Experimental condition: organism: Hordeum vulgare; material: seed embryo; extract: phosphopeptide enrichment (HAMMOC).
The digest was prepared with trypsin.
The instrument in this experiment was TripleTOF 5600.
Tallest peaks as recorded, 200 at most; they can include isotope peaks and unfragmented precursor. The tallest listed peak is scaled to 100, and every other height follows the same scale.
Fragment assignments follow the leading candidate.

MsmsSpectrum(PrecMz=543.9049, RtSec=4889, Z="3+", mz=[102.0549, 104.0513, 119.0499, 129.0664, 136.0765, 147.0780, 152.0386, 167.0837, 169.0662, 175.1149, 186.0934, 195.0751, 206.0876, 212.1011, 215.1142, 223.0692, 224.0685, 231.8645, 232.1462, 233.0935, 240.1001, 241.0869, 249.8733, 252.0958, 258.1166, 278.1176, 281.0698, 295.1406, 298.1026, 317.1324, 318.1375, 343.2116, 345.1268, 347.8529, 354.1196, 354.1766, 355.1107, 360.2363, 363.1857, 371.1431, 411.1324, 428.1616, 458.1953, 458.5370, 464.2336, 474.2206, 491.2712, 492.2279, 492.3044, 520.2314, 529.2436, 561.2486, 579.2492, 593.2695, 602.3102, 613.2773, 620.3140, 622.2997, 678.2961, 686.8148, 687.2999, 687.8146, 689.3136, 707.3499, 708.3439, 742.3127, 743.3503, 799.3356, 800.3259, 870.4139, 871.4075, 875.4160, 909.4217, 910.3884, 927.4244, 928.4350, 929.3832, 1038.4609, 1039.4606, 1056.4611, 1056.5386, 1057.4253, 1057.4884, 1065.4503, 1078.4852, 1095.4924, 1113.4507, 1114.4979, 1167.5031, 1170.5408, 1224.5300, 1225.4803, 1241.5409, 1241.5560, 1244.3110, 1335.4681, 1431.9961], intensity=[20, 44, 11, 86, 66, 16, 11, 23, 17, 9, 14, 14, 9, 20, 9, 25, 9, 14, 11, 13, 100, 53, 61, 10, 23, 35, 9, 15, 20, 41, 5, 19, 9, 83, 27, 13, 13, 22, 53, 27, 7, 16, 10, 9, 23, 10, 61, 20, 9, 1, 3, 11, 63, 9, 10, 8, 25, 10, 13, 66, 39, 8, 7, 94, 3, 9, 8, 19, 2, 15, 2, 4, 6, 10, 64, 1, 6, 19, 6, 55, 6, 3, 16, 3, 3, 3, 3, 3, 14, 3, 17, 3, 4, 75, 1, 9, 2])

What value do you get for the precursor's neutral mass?
1628.693 Da, the result of (m/z minus 1.00728) times 3.

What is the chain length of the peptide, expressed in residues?
A total of 14 residues.

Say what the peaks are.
{"360.24": "y3", "491.27": "y4", "620.31": "y5", "707.35": "y6", "354.18": "y6^2", "870.41": "y7", "927.42": "y8", "1056.46": "y9", "1241.56": "y11", "686.81": "y12^2", "742.31": "b13^2", "343.21": "y3-NH3", "602.31": "y5-H2O", "909.42": "y8-H2O", "1038.46": "y9-H2O", "520.23": "y9-NH3^2", "1167.50": "y10-NH3", "1224.53": "y11-NH3", "678.30": "y12-NH3^2", "240.10": "b2-H2O", "371.14": "b3-H2O", "428.16": "b4-H2O", "102.05": "a1", "104.05": "immonium M", "136.08": "immonium Y", "928.44": "y8 isotope", "1039.46": "y9-H2O isotope"}

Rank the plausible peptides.
EQMGQEGYSEMGRK
Confidence: 0.99

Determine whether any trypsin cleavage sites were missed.
Count: 1. Location: after R13.